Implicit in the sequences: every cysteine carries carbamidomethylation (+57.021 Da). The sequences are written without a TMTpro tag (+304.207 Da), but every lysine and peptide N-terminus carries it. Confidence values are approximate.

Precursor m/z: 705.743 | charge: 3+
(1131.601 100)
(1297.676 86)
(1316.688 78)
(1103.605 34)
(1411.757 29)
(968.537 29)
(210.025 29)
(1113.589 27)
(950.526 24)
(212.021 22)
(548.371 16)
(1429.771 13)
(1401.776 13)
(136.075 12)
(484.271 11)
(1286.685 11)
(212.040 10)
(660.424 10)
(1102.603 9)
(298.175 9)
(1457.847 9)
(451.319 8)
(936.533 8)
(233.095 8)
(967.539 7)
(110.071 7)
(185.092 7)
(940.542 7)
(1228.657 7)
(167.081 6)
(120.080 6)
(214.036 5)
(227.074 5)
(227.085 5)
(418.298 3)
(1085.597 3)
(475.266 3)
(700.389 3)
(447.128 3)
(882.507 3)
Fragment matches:
451.32: y1+ +K
548.37: y2+ +P
418.30: b1+ +I
660.42: b3+ +IE
936.53: b5+ +FE
120.08: F immonium
Sequence: IIEFETGSATLTPK, fairly high
PTMs: only the fixed ones; Formula: C84[13C]14H161N17[15N]4O29; Monoisotopic mass: 2114.2120 Da; Matched intensity: 8%; Bonds covered: 5 of 13

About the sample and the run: The sample was digested using trypsin. Instrument for these spectra: Orbitrap Exploris 480. Processing: isotope clusters collapsed and converted to charge 1; other peaks left as measured.